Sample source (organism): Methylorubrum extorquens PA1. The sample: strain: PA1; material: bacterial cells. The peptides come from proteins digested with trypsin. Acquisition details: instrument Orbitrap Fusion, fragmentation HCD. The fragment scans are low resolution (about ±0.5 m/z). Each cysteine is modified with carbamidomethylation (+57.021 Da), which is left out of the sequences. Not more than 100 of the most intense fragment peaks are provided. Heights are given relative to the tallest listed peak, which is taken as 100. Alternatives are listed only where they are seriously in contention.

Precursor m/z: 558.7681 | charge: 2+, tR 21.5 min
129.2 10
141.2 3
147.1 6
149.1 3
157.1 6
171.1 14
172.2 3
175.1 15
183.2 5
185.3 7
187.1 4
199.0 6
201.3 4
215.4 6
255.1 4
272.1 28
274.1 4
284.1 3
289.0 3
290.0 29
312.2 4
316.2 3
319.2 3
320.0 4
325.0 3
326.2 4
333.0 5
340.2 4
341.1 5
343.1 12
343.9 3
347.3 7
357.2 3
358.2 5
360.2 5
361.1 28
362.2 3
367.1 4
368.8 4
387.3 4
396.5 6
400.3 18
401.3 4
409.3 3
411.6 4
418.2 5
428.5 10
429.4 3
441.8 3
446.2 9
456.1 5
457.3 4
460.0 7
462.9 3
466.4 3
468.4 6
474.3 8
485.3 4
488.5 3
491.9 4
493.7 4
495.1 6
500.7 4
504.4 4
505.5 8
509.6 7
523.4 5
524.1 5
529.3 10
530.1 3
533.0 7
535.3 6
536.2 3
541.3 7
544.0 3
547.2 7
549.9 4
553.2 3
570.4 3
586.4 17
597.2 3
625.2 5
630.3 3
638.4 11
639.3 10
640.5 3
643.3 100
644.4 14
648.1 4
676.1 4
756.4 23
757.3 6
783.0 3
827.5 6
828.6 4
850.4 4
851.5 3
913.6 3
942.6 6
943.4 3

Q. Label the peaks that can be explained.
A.
400.3: y4
529.3: y5 +E
586.4: y6 +G
643.3: y7 +G
756.4: y8 +L
290.0: b3 +SSD
361.1: b4 +A
474.3: b5 +L
255.1: y2-NH3
326.2: y3-NH3
343.1: b4-H2O
456.1: b5-H2O
147.1: a2
446.2: a5
175.1: y1 or b2
272.1: b3-H2O or y2
362.2: b4 M+1
401.3: y4 M+1
644.4: y7 M+1
757.3: y8 M+1

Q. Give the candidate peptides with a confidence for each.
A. SSDALGGEGAPR
Reliability: very high, 99%

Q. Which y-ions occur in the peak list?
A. y4, y5, y6, y7 and y8.